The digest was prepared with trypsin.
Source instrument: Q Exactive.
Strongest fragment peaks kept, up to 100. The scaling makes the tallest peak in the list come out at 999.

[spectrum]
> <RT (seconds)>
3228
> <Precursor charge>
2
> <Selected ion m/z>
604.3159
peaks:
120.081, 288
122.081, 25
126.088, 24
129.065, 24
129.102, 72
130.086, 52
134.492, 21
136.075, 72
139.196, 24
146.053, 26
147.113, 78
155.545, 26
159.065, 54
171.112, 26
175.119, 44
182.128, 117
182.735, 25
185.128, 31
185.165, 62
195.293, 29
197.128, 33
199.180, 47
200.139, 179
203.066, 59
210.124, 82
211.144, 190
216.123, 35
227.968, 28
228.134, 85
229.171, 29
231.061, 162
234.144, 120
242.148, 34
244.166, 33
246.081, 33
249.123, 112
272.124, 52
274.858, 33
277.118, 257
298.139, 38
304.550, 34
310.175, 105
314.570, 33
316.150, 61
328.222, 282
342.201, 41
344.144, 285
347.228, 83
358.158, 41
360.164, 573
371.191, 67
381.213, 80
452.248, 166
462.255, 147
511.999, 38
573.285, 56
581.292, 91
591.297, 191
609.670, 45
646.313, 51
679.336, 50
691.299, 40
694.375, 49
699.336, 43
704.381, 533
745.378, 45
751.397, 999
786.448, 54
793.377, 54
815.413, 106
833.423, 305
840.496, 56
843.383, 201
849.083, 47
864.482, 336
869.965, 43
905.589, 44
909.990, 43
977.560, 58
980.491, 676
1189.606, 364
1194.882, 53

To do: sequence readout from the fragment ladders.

Precursor (2+) at m/z 604.3159: neutral mass 1206.617 Da.

From the C-terminus, the y series, with water plus one proton (19.018) as its origin:
y1 147.113: +128.095 = K
y2 310.175: +163.062 = Y
y3 381.213: +71.038 = A
y4 452.248: +71.035 = A
y5 581.292: +129.044 = E
y6 694.375: +113.083 = L/I
y7 751.397: +57.022 = G
y8 864.482: +113.085 = L/I
y9 977.560: +113.078 = L/I
Gap from the last y ion to MH+: 230.06 = maybe D + D

b ladder (N-terminus first), start = proton (1.007):
b2 231.061: +230.054 = maybe D + D
b3 344.144: +113.083 = L/I

The steps fix (230.054 Da)LLGLEAAYK, where a mass stands for residues that they leave open. L = Leu or Ile.

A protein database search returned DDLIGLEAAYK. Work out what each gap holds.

DD weighs 230.054, for the gap of 230.054.
Its calculated mass is 1206.613 Da, and the precursor gives 1206.617.

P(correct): 99%
Interpreted peaks: {"y1-H2O+": 129.102, "y1-NH3+": 130.086, "immonium Y": 136.075, "y1+": 147.113, "a2+": 203.066, "b2+": 231.061, "int. EAA": 272.124, "y2+": 310.175, "a3+": 316.150, "int. DLI": 342.201, "b3+": 344.144, "int. GLEA": 371.191, "y3+": 381.213, "y4+": 452.248, "y5+": 581.292, "y6+": 694.375, "y7+": 751.397, "y8+": 864.482, "y9+": 977.560}